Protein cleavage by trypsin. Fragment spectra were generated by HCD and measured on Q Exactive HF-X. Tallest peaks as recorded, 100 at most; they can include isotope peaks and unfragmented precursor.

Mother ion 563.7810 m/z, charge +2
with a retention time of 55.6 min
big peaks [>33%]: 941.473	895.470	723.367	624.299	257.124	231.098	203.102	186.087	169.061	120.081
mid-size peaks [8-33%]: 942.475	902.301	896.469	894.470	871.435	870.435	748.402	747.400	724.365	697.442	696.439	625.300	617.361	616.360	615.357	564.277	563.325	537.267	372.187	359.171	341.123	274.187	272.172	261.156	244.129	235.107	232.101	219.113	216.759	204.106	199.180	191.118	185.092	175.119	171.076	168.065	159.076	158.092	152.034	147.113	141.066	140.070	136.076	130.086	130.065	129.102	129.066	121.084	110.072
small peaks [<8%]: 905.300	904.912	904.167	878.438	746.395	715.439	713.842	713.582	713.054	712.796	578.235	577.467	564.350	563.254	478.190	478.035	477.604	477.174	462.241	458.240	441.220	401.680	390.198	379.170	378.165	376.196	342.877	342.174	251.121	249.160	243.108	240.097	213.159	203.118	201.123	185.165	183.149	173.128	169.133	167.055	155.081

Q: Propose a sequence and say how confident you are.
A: GQAFVSFENK, 99%

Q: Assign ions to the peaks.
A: 147.11 y1, 261.16 y2, 390.20 y3, 537.27 y4, 624.30 y5, 723.37 y6, 870.44 y7, 941.47 y8, 186.09 b2, 257.12 b3, 129.10 y1-H2O, 130.09 y1-NH3, 244.13 y2-NH3, 372.19 y3-H2O, 169.06 b2-NH3, 240.10 b3-NH3, 158.09 a2, 478.19 internal SFEN, 120.08 immonium F, 121.08 immonium F 13C, 625.30 y5 13C, 724.37 y6 13C, 871.44 y7 13C, 942.48 y8 13C

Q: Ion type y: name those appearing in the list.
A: y1, y2, y3, y4, y5, y6, y7 and y8.

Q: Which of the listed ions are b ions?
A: b2 and b3.